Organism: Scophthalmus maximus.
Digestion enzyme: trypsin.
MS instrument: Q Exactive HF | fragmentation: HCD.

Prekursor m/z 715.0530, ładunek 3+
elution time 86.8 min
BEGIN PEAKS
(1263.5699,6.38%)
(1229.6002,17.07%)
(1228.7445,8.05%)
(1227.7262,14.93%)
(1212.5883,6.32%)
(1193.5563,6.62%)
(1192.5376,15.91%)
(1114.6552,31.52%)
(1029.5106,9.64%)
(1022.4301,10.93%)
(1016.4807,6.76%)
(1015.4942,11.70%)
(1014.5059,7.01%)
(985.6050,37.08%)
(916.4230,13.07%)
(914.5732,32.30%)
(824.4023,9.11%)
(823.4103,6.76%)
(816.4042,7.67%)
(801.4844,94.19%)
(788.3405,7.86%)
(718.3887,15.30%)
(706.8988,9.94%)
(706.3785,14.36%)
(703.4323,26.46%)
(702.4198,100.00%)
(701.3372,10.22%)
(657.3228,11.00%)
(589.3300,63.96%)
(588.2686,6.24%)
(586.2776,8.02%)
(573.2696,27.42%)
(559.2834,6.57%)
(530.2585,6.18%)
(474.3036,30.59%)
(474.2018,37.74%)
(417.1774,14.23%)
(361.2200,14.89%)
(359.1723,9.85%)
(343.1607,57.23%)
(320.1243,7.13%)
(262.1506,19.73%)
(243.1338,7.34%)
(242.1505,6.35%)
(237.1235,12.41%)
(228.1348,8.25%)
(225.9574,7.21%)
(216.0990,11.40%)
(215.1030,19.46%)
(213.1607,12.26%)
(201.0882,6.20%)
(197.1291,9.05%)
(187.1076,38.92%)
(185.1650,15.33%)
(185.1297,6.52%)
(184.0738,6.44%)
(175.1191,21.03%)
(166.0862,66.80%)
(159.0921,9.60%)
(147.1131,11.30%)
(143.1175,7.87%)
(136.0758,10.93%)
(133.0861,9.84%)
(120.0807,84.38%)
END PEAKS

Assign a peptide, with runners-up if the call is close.
- DVQMVQSQIEAIVLDLVSR - 99%

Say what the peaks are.
  175.1191 y1
  262.1506 y2
  361.2200 y3
  474.3036 y4
  589.3300 y5
  702.4198 y6
  801.4844 y7
  914.5732 y8
  985.6050 y9
  1114.6552 y10
  1227.7262 y11
  215.1030 b2
  343.1607 b3
  474.2018 b4
  573.2696 b5
  701.3372 b6
  916.4230 b8
  1029.5106 b9
  1229.6002 b11
  187.1076 a2
  185.1297 AI internal
  185.1650 IV-CO internal
  201.0882 EA internal
  213.1607 IV internal
  216.0990 QS internal
  228.1348 VQ internal
  242.1505 QI internal
  243.1338 IE internal
  359.1723 VQM internal

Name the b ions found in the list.
b2, b3, b4, b5, b6, b8, b9 and b11.

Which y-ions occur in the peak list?
y1, y2, y3, y4, y5, y6, y7, y8, y9, y10 and y11.

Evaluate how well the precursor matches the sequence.
A theoretical m/z of 715.0524 puts the error at +0.8 ppm.